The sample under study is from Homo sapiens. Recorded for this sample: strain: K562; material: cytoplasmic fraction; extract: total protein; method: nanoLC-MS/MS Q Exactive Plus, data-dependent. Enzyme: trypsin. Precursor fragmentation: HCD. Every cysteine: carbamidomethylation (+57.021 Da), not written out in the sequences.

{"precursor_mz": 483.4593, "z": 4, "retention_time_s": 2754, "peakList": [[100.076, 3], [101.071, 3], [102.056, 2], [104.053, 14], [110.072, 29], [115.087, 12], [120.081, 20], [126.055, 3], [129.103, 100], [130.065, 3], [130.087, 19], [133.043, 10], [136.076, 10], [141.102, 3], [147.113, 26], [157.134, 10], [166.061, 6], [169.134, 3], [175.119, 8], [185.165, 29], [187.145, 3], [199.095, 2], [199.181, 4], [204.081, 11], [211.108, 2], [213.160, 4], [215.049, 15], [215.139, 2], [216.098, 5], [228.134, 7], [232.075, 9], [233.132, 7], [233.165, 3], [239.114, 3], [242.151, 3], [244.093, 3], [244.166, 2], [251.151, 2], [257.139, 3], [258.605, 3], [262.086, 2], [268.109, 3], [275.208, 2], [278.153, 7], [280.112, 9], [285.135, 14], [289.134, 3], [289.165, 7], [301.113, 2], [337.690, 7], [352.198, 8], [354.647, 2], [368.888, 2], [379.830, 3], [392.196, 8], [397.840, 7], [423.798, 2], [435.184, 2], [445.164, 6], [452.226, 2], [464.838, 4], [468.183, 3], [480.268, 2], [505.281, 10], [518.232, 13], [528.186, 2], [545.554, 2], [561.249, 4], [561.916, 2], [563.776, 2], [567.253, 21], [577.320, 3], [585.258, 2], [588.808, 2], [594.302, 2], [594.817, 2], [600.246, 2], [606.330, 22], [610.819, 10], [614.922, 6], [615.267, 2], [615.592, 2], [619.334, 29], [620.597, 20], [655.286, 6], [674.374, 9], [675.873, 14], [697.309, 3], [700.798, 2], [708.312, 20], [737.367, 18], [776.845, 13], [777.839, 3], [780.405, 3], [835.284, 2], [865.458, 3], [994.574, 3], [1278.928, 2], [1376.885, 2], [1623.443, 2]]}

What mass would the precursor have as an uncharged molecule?
M = (m/z − 1.00728) × 4 = 1929.808 Da.

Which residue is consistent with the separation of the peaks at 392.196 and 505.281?
A gap of 113.085 fits leucine or isoleucine (L/I), residue mass 113.084.

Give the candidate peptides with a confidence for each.
ACFHCETCKMTLNMK (99%)

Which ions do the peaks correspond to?
147.11: y1; 278.15: y2; 392.20: y3; 505.28: y4; 606.33: y5; 737.37: y6; 865.46: y7; 563.78: y9++; 708.31: y11++; 776.85: y12++; 518.23: y12+++; 567.25: y13+++; 620.60: y14+++; 232.08: b2; 258.61: b4++; 129.10: y1-H2O; 130.09: y1-NH3; 204.08: a2; 445.16: int(CFH); 528.19: int(HCET); 102.06: immonium E; 104.05: immonium M; 110.07: immonium H; 120.08: immonium F; 133.04: immonium C(cam)

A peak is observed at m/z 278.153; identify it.
m/z 278.153 is due to y2, that is, the last 2 residues (MK), charge 1+.

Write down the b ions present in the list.
b2 and b4.

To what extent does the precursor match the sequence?
The calculated m/z is 483.4580, so the error is +2.7 ppm.

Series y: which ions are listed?
y1, y2, y3, y4, y5, y6, y7, y9, y11, y12, y13 and y14.